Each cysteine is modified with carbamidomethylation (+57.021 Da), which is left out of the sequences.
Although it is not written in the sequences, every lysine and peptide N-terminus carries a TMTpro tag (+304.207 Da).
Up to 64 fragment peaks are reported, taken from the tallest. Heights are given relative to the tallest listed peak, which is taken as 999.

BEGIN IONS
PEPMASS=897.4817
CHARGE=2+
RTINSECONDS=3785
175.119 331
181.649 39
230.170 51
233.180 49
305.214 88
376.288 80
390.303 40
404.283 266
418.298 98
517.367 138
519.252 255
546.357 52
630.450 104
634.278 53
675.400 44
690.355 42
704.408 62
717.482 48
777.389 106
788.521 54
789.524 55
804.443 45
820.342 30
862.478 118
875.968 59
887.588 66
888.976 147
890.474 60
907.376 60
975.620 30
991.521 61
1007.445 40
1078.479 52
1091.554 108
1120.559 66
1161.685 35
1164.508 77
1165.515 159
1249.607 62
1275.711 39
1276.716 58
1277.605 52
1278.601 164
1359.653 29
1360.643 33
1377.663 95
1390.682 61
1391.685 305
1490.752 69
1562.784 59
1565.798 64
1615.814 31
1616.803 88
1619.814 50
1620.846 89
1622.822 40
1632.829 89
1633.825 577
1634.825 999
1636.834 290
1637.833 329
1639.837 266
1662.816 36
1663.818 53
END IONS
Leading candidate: VLLSAVSGEDTQDR, 99%
Mods: only the fixed ones
Theoretical neutral mass: 1792.9491 Da
Mass error: -0.2 ppm
Explained intensity: 28%
Bond coverage: 10 of 13
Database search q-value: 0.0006
Neutral mass: 1792.949 Da
Termini: one end was not made by the enzyme
Assignments:
y1 +R: 175.119
y4 +TQD: 519.252
y5 +D: 634.278
y7 +GE: 820.342
y8 +S: 907.376
y11 +SAV: 1164.508
y12 +L: 1277.605
y13 +L: 1390.682
b1 +V: 404.283
b2 +L: 517.367
b3 +L: 630.450
b4 +S: 717.482
b5 +A: 788.521
b6 +V: 887.588
b10: 1275.711
a1: 376.288
p-NH3++: 888.976
cleaved tag: 305.214
b10 iso1: 1276.716

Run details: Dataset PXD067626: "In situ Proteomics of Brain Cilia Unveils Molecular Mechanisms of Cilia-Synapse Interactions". Species of origin: Mus musculus. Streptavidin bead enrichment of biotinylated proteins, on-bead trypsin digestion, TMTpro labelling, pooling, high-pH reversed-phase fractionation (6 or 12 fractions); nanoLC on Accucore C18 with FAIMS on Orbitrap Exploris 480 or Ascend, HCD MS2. Experimental condition: extract: streptavidin-enriched biotinylated proteins; fraction: fraction 4. Digestion enzyme: trypsin. The experiment used HCD for fragmentation.